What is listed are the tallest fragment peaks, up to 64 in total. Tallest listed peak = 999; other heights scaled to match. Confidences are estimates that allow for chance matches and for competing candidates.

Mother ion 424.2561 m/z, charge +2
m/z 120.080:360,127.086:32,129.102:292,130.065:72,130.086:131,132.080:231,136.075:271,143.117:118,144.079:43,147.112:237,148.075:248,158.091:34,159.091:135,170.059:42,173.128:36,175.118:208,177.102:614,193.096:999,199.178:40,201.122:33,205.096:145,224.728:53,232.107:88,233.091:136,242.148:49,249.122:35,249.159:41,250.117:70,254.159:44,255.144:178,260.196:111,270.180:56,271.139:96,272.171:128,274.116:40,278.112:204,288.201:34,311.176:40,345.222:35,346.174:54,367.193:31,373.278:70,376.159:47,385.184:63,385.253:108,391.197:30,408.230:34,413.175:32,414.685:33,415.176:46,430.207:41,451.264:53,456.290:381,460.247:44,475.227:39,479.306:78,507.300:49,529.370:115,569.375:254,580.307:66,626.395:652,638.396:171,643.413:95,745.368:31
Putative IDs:
1) [Carbamidomethyl]-FNGVILK (0.90)
Modifications: carbamidomethylation on the N-terminus
Chemical formula: C40H66N10O10
Monoisotopic mass: 846.4963 Da
Precursor mass error: +1.5 ppm
Explained intensity: 37%
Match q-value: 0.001
Fragment ions: 120.080 immonium F, 129.102 y1-H2O, 130.086 y1-NH3, 147.112 y1, 177.102 a1, 205.096 b1, 260.196 y2, 270.180 int GVI, 271.139 int NGV, 373.278 y3, 376.159 b3, 475.227 b4, 529.370 y5, 626.395 y6-NH3, 643.413 y6

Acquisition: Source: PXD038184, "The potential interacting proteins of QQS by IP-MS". The sample is from Arabidopsis thaliana. The study looks for proteins that interact with QQS during Arabidopsis pollen development. Anther proteins from wild type and from plants overexpressing tagged QQS (35S:QQS-Flag or 35S:QQS-GFP) at flower stages 12-15 were immunoprecipitated with anti-Flag or GFP-Trap beads and analysed by mass spectrometry. Sample details: material: anthers; time: flower stage 12-15; extract: immunoprecipitate. Proteolysis was carried out with trypsin. Run on LTQ, fragmented with HCD.